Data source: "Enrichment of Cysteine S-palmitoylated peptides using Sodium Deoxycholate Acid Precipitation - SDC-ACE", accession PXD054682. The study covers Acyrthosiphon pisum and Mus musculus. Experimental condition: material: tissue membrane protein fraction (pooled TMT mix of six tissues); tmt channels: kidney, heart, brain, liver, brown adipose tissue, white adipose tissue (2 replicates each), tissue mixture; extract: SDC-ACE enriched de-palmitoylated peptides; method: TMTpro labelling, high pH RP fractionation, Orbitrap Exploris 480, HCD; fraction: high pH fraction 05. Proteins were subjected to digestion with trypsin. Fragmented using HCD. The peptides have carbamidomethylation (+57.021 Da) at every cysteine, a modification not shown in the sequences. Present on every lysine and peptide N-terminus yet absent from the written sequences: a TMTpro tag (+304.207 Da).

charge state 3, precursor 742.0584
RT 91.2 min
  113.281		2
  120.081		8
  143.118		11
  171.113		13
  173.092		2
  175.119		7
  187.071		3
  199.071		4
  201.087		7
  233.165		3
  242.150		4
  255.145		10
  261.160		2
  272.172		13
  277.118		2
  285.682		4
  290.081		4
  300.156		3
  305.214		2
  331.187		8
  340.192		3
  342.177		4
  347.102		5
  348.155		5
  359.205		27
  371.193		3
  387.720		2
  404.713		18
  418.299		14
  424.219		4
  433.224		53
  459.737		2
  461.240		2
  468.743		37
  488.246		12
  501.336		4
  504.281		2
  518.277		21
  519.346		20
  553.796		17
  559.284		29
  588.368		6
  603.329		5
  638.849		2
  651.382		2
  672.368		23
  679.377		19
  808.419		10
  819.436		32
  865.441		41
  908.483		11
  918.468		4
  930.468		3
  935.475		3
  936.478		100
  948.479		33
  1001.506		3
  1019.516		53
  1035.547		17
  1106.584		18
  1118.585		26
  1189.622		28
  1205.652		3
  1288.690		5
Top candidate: LTCEGAVAVAEFIAESPR
Match confidence: near certain, 99%
Chemical formula: C91[13C]7H159N23[15N]2O31S | Matched intensity: 77% | Residues the ladder does not order: none
Marked peaks: 120.081 immonium F, 143.118 int(AV-28), 171.113 int(AV), 173.092 int(AE-28), 175.119 y1, 187.071 int(EG), 201.087 int(AE), 233.165 int(FI-28), 242.150 int(AVA), 255.145 y2-17, 261.160 int(FI), 272.172 y2, 277.118 int(EF), 290.081 int(CE), 300.156 int(VAE), 305.214 cleaved tag, 342.177 y3-17, 347.102 int(CEG), 348.155 int(AEF), 359.205 y3, 371.193 int(AVAE), 418.299 b1, 461.240 int(AEFI), 488.246 y4, 501.336 b2-18, 519.346 b2, 559.284 y5, 651.382 a3, 672.368 y6, 679.377 b3, 808.419 b4, 819.436 y7, 865.441 b5, 908.483 a6, 918.468 b6-18, 930.468 y8-18, 936.478 b6, 948.479 y8, 1001.506 y9-18, 1019.516 y9, 1035.547 b7, 1106.584 b8, 1118.585 y10, 1189.622 y11, 1205.652 b9, 1288.690 y12